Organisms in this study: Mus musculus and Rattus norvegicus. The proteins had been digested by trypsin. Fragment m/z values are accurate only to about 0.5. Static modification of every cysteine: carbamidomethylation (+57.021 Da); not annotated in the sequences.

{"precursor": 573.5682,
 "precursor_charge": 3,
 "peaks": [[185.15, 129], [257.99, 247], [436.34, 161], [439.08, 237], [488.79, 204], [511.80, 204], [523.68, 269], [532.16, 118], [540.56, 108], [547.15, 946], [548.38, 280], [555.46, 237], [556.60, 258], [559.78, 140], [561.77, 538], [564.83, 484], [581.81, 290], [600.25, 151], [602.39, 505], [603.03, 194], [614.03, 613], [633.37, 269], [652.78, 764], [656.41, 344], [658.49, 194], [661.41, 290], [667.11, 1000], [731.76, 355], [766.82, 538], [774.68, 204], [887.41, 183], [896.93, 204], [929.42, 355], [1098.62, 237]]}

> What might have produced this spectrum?
DAAEEDERM(ox)YGSSSR - secure

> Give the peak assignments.
257.99 → b_3
436.34 → y_4
511.80 → y_13 3+
523.68 → b_9-NH3 2+ or b_9-H2O 2+
532.16 → b_9 2+
602.39 → y_10 2+
614.03 → b_10 2+
633.37 → b_11-H2O 2+
656.41 → y_6
667.11 → y_11 2+
731.76 → y_12 2+
766.82 → y_13 2+

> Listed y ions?
y4, y6, y10, y11, y12 and y13.

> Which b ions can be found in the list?
b3, b9 and b10.

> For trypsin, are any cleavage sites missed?
1 (after R8).

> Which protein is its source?
Protein bassoon (Bsn, O88737, Mus musculus), residues 3438 to 3452.